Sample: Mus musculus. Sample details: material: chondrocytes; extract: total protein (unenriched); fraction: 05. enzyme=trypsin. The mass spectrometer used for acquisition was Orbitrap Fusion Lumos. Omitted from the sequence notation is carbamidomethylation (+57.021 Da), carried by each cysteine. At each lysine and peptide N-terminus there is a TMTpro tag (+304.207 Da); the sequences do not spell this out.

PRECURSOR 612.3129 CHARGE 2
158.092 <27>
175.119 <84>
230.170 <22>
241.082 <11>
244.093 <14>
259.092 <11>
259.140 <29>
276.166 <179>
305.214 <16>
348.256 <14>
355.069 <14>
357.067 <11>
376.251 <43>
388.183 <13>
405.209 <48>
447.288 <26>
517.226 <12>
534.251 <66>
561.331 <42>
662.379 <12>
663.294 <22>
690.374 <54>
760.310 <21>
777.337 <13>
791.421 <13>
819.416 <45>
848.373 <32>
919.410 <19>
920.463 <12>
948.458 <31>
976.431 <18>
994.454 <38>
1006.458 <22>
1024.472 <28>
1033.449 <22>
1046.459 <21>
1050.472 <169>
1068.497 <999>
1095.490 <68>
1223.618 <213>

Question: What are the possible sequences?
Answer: AANEEETR 99%

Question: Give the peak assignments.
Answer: 175.119 y1 | 276.166 y2 | 405.209 y3 | 534.251 y4 | 663.294 y5 | 777.337 y6 | 848.373 y7 | 376.251 b1 | 447.288 b2 | 561.331 b3 | 690.374 b4 | 819.416 b5 | 948.458 b6 | 158.092 y1-NH3 | 259.140 y2-NH3 | 388.183 y3-NH3 | 517.226 y4-NH3 | 760.310 y6-NH3 | 348.256 a1 | 662.379 a4 | 791.421 a5 | 920.463 a6 | 1223.618 p | 305.214 tag ion

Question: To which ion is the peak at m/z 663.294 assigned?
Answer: m/z 663.294 corresponds to y5, i.e. the last 5 residues (EEETR), charge 1+.